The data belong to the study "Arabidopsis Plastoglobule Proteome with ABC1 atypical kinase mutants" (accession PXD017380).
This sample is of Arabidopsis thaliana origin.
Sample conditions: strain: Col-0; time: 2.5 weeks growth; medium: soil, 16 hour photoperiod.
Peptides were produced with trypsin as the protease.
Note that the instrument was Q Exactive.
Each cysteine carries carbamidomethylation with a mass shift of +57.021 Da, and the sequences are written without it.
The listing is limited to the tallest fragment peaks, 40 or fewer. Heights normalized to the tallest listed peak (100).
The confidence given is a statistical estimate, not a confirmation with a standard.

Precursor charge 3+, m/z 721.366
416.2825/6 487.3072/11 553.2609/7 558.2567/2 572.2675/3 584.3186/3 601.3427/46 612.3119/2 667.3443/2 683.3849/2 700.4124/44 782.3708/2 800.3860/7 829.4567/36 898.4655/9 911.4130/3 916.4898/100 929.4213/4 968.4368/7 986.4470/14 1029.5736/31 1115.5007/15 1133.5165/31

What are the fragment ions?
y5 at 601.3427, y6 +V at 700.4124, y7 +E at 829.4567, y8 +S at 916.4898, y9 +L at 1029.5736, b5 at 572.2675, b7 +LD at 800.3860, b8 +E at 929.4213, b9 +G at 986.4470, b10 +F at 1133.5165, y5-NH3 at 584.3186, y6-NH3 at 683.3849, b6-H2O at 667.3443, b7-H2O at 782.3708, b8-H2O at 911.4130, b9-H2O at 968.4368, b10-H2O at 1115.5007, b10-H2O^2+ at 558.2567

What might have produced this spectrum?
1. EKEGQLDEGFLSEVNAQLR (confidence 0.99)

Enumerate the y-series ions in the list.
y5, y6, y7, y8 and y9.

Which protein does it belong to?
Uncharacterized protein (At2g21385, A0A654EUS8), residues 190 to 208 (not unique: other genes encoding it, 3).

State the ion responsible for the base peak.
At m/z 916.4898 the ion is y8, which denotes the last 8 residues (SEVNAQLR), charge 1+.

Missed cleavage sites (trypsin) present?
1; cleavage was missed after K2.